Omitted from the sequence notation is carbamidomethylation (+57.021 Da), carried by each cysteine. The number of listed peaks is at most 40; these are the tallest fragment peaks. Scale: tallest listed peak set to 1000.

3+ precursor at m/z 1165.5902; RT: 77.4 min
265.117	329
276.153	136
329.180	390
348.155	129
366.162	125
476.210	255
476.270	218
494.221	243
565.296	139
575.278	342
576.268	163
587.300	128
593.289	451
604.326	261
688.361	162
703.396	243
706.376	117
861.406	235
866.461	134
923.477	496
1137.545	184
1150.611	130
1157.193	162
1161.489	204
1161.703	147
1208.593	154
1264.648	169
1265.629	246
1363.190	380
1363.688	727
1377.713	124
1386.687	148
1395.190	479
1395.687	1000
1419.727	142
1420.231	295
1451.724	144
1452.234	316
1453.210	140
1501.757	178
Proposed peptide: TYTQVIPYTDRLDYLAGM[Oxidation]LNNLGYVQTVEK - 0.99
Formula: C157H244N38O50S
Calculated mass: 3493.7439 Da
Matched intensity: 76%
Bonds covered: 15 of 29
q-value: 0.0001
Observed mass: 3493.749 Da
Labelled peaks: 265.117 [b2], 276.153 [y2], 329.180 [int TQV], 348.155 [b3-H2O], 366.162 [b3], 476.210 [b4-H2O], 476.270 [y4], 494.221 [b4], 565.296 [a5], 575.278 [b5-H2O], 576.268 [b5-NH3], 587.300 [y5-NH3], 593.289 [b5], 604.326 [y5], 688.361 [b6-H2O], 703.396 [y6], 706.376 [b6], 866.461 [y7], 923.477 [y8], 1150.611 [y10], 1264.648 [y11], 1363.190 [y24-CH4SO²⁺], 1363.688 [y24-CH4SO²⁺ 13C], 1377.713 [y12], 1386.687 [y24-NH3²⁺], 1395.190 [y24²⁺], 1395.687 [y24²⁺ 13C], 1451.724 [b12]

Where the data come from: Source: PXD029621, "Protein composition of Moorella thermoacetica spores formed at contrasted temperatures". This sample is of Moorella thermoacetica ATCC 39073 origin. Sample details: strain: ATCC 39073; material: spores; treatment: sporulation at 55 °C; medium: meat liver agar; extract: total spore protein extract. The proteins had been digested by trypsin. Measured on Exactive Plus (HCD).